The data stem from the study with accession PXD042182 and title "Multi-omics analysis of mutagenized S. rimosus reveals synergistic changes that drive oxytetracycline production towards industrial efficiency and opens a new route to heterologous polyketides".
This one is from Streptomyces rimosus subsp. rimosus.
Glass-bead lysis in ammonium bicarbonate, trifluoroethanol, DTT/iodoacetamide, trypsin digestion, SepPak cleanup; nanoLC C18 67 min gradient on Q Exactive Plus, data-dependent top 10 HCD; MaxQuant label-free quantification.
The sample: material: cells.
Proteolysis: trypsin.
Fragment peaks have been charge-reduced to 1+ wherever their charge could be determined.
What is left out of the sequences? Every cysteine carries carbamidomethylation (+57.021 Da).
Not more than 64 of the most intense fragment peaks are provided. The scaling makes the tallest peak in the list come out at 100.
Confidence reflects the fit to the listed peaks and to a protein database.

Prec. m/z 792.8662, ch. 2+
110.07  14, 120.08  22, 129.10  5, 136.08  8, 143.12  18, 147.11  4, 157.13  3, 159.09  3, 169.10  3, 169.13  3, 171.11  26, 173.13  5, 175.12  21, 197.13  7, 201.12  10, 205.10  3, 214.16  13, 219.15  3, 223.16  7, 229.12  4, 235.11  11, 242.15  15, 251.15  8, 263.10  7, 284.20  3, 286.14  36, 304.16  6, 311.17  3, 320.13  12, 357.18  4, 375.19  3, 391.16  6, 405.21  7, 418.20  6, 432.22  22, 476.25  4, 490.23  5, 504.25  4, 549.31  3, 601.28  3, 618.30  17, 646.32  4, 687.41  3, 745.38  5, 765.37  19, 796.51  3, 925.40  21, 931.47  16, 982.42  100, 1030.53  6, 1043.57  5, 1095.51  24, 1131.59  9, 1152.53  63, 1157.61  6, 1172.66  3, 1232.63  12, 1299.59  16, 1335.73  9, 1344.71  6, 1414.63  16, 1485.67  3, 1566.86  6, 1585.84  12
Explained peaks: 175.12: y1 +R, 304.16: y2 +E, 432.22: y4 +GA, 618.30: y5 +W, 765.37: y6 +F, 925.40: y7 +C, 982.42: y8 +G, 1095.51: y9 +L, 1152.53: y10 +G, 1299.59: y11 +F, 1414.63: y12 +D, 1485.67: y13 +A, 171.11: b2 +VA, 286.14: b3 +D, 490.23: b5 +FG, 601.28: y5-NH3, 143.12: a2, 205.10: internal-FG, 235.11: internal-DF-CO, 263.10: internal-DF, 320.13: internal-DFG, 391.16: internal-ADFG, 120.08: imm F, 159.09: imm W
Best candidate: VADFGLGCFWGAER
Chance of being right: 0.99
Backbone bonds with an ion: 12 of 13; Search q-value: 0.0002; Source protein: Peptide methionine sulfoxide reductase MsrA (msrA, A0ABY3Z4I6); Protein's organism: Streptomyces rimosus; Neutral mass: 1583.718 Da; Residues whose order the peaks leave open: G11-A12